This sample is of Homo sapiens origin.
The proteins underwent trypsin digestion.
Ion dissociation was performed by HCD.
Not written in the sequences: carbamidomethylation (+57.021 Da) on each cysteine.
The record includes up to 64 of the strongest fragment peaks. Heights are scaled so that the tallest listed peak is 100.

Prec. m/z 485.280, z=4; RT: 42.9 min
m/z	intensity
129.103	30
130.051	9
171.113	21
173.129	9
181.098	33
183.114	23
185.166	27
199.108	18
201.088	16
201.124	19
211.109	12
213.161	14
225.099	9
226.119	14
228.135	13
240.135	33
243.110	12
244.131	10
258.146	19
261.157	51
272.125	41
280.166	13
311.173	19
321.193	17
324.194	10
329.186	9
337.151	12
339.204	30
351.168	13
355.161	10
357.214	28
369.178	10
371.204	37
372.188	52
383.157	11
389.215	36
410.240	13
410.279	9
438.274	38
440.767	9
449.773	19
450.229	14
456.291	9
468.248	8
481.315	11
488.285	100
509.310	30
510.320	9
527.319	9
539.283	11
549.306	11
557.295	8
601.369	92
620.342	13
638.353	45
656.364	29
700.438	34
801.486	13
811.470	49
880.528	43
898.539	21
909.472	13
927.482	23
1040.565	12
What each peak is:
- y2 +NK, 261.16
- y3 +Q, 389.22
- y4 +V, 488.29
- y5 +L, 601.37
- y6 +V, 700.44
- y7 +T, 801.49
- y8 +P, 898.54
- y8++, 449.77
- b2 +EK, 258.15
- b3 +V, 357.21
- b5 +VA, 527.32
- b6 +E, 656.36
- b9 +VGD, 927.48
- b10 +I, 1040.57
- y1-H2O, 129.10
- y2-NH3, 244.13
- y3-H2O, 371.20
- y3-NH3, 372.19
- y8-H2O, 880.53
- y8-H2O++, 440.77
- b2-H2O, 240.14
- b3-H2O, 339.20
- b4-H2O, 438.27
- b5-H2O, 509.31
- b6-H2O, 638.35
- b9-H2O, 909.47
- VA internal, 171.11
- TV-CO internal, 173.13
- PT-H2O internal, 181.10
- TV-H2O internal, 183.11
- VL-CO internal, 185.17
- PT internal, 199.11
- AE internal, 201.09
- TV internal, 201.12
- VL internal, 213.16
- VQ internal, 228.14
- QN internal, 243.11
- VGD internal, 272.13
First choice: EKVVAEVGDIPTVLVQNK
Estimated confidence: 0.99
Modified residues: none; Elemental formula: C86H148N22O28; Monoisotopic mass: 1937.0833 Da; Intensity explained: 77%; Backbone bonds with an ion: 12 of 17; Protein: Ras-related protein Rab-23 (RAB23, Q9ULC3); Location: 105-122; Order taken from the database: E1-K2, V4-A5, V7-D9, N17-K18